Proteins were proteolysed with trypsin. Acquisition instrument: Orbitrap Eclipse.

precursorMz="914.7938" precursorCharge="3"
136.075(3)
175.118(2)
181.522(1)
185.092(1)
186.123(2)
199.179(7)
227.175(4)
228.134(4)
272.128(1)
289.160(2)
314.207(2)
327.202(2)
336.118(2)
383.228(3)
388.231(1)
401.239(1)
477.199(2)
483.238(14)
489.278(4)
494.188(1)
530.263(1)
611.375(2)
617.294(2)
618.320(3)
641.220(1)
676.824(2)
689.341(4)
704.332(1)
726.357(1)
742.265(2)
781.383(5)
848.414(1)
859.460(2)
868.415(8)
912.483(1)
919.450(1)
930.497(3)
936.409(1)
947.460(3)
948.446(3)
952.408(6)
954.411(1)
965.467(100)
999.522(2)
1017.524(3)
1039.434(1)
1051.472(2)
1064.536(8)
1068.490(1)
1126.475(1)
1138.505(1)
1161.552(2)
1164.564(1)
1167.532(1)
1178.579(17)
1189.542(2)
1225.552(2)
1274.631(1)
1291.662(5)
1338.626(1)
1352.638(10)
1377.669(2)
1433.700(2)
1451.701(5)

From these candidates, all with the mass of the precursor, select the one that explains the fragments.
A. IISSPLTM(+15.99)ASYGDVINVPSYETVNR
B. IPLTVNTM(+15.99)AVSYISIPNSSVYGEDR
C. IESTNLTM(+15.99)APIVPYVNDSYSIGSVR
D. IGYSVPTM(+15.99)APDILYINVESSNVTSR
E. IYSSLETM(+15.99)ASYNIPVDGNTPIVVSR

Option: A; peptide: IISSPLTM(+15.99)ASYGDVINVPSYETVNR.

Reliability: 0.99
Ion assignments: 965.467 y8, 1178.579 y10, 483.238 y8++, 1352.638 b13, 868.415 y7, 1064.536 y9, 199.179 a2, 1291.662 y11, 1451.701 b14, 781.383 y6, 489.278 y4, 228.134 internal IN, 227.175 b2, 136.075 immonium Y, 930.497 b9, 947.460 y8-H2O, 383.228 b4-H2O, 948.446 y8-NH3, 618.320 y5, 1017.524 b10, 336.118 internal YGD, 1161.552 y10-NH3, 999.522 b10-H2O, 175.118 y1, 611.375 b6, 859.460 b8, 289.160 y2, 1433.700 b14-H2O, 617.294 internal PLTM(+15.99)AS, 477.199 internal PSYE, 314.207 b3, 327.202 internal VIN, 912.483 b9-H2O, 1274.631 y11-NH3, 530.263 internal PLTM(+15.99)A, 185.092 internal SP, 401.239 b4, 388.231 y3